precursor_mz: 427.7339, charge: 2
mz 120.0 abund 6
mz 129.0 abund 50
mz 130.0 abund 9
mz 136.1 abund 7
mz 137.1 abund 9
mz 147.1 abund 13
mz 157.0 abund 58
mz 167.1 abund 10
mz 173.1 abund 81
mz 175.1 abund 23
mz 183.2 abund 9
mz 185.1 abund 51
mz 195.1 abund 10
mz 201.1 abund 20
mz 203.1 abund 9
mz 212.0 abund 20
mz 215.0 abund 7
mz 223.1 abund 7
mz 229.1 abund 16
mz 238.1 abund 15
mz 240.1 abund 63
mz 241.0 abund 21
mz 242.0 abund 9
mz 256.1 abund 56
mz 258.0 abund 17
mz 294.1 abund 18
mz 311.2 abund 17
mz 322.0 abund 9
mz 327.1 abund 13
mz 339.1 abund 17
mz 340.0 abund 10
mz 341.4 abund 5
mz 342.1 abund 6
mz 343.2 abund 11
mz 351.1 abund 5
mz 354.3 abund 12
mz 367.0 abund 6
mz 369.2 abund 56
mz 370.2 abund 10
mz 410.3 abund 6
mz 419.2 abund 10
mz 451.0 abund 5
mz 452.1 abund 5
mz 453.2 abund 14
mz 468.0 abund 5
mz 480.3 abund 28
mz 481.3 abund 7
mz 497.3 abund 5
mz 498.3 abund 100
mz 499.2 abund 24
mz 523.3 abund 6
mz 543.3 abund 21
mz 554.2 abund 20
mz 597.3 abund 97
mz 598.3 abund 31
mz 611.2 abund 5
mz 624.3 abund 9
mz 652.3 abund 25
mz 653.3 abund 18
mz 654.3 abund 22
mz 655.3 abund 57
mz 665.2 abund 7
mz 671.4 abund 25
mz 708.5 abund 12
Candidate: EQVEIAR(+10) (confidence 99%)
PTMs: a heavy SILAC label on R7 | Chemical formula: C29[13C]6H61N7[15N]4O13 | Precursor error: -0.1 ppm | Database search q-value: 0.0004 | Neutral mass: 853.453 Da | Residues whose order the peaks leave open: E1-Q2
Fragment annotation:
mz 120.0 abund 6 <?>
mz 129.0 abund 50 <?>
mz 130.0 abund 9 <?>
mz 136.1 abund 7 <?>
mz 137.1 abund 9 <?>
mz 147.1 abund 13 <?>
mz 157.0 abund 58 <?>
mz 167.1 abund 10 <y1-H2O>
mz 173.1 abund 81 <?>
mz 175.1 abund 23 <?>
mz 183.2 abund 9 <?>
mz 185.1 abund 51 <y1>
mz 195.1 abund 10 <?>
mz 201.1 abund 20 <?>
mz 203.1 abund 9 <?>
mz 212.0 abund 20 <?>
mz 215.0 abund 7 <?>
mz 223.1 abund 7 <?>
mz 229.1 abund 16 <?>
mz 238.1 abund 15 <y2-H2O>
mz 240.1 abund 63 <b2-H2O>
mz 241.0 abund 21 <?>
mz 242.0 abund 9 <?>
mz 256.1 abund 56 <y2>
mz 258.0 abund 17 <b2>
mz 294.1 abund 18 <?>
mz 311.2 abund 17 <?>
mz 322.0 abund 9 <?>
mz 327.1 abund 13 <?>
mz 339.1 abund 17 <b3-H2O>
mz 340.0 abund 10 <?>
mz 341.4 abund 5 <?>
mz 342.1 abund 6 <?>
mz 343.2 abund 11 <?>
mz 351.1 abund 5 <?>
mz 354.3 abund 12 <?>
mz 367.0 abund 6 <?>
mz 369.2 abund 56 <y3>
mz 370.2 abund 10 <y3 isotope>
mz 410.3 abund 6 <?>
mz 419.2 abund 10 <?>
mz 451.0 abund 5 <?>
mz 452.1 abund 5 <?>
mz 453.2 abund 14 <?>
mz 468.0 abund 5 <?>
mz 480.3 abund 28 <y4-H2O>
mz 481.3 abund 7 <?>
mz 497.3 abund 5 <?>
mz 498.3 abund 100 <y4>
mz 499.2 abund 24 <y4 isotope>
mz 523.3 abund 6 <?>
mz 543.3 abund 21 <?>
mz 554.2 abund 20 <?>
mz 597.3 abund 97 <y5>
mz 598.3 abund 31 <y5 isotope>
mz 611.2 abund 5 <?>
mz 624.3 abund 9 <?>
mz 652.3 abund 25 <b6-H2O>
mz 653.3 abund 18 <?>
mz 654.3 abund 22 <?>
mz 655.3 abund 57 <?>
mz 665.2 abund 7 <?>
mz 671.4 abund 25 <?>
mz 708.5 abund 12 <?>

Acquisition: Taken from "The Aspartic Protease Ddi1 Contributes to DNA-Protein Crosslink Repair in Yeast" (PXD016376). Sample from Saccharomyces cerevisiae. Sample details: material: chromatin fraction. Cleavage enzyme: trypsin. The peptide ions were fragmented by HCD; the mass spectrometer was Orbitrap Fusion. Fragment masses are of low resolution, good to about 0.5 m/z.